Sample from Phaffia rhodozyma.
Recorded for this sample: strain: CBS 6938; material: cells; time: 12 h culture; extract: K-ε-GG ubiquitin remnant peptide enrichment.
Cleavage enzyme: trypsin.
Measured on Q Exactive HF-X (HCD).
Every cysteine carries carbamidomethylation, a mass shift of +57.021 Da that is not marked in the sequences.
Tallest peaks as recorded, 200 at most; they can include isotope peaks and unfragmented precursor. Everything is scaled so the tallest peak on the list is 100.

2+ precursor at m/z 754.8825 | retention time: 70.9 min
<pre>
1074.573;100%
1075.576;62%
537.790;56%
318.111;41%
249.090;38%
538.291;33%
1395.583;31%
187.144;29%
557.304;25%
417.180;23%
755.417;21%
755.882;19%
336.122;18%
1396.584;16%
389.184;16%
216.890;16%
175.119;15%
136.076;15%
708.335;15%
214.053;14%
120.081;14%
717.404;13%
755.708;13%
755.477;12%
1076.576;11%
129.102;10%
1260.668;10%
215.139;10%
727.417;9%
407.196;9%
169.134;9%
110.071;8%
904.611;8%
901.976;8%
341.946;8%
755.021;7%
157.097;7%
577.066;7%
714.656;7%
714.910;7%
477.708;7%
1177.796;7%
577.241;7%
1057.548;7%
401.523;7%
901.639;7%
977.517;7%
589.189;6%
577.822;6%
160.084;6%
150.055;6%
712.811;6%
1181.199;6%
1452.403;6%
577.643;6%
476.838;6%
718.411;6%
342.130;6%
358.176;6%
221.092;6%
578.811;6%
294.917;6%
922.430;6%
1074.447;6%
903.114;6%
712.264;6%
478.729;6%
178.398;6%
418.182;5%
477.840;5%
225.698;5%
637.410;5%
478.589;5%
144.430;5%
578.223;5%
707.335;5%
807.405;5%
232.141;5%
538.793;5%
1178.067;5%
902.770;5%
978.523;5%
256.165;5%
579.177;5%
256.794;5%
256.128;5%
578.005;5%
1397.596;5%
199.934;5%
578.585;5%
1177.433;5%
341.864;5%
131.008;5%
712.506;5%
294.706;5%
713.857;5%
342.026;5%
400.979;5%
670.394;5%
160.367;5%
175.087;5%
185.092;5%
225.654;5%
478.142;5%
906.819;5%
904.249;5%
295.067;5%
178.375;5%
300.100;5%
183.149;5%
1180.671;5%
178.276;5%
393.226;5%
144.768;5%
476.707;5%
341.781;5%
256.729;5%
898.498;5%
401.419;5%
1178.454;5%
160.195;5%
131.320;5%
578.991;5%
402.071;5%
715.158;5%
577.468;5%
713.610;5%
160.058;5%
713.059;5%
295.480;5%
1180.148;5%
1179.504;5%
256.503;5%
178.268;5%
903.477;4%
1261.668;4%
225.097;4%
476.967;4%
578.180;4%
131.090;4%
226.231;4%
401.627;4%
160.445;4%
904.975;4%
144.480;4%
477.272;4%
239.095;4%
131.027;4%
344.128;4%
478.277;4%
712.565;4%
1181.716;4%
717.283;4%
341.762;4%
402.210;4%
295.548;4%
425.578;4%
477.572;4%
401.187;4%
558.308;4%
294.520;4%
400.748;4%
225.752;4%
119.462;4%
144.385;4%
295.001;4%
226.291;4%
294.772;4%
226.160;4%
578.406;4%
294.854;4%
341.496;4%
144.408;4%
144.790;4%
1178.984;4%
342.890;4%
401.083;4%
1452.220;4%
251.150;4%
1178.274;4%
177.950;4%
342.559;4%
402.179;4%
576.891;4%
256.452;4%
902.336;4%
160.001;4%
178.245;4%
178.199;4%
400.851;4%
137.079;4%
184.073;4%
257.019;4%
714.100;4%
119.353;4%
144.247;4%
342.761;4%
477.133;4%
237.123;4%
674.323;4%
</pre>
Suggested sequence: TM(ox)SVPPYPVQAFR, high
Modifications: oxidation on M2 | Calculated mass: 1507.7493 Da | Error: +0.7 ppm | Share of listed intensity explained: 33% | Cleavages seen: 7 of 12 | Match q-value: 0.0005 | From protein: Endoplasmic reticulum ca-transporting P-type atpase (A0A0F7SXL9) | Species: Phaffia rhodozyma | Observed mass: 1507.750 Da | Stretches of unproven order: T1-M2, P6-Y7, P8-Q10, A11-F12
Identified fragments: 1074.573 = y9, 1075.576 = y9+i, 537.790 = y9^2, 318.111 = b3-H2O, 249.090 = b2, 538.291 = y9^2+i, 417.180 = b4-H2O, 336.122 = b3, 175.119 = y1, 136.076 = immonium Y, 120.081 = immonium F, 717.404 = y6, 1076.576 = y9+2i, 1260.668 = y11, 1057.548 = y9-NH3, 977.517 = y8, 718.411 = y6+i, 358.176 = internal PPY, 221.092 = a2, 578.811 = y10-NH3^2, 418.182 = b4-H2O+i, 538.793 = y9^2+2i, 978.523 = y8+i, 185.092 = b2-CH4SO, 393.226 = y3, 1261.668 = y11+i, 137.079 = immonium Y+i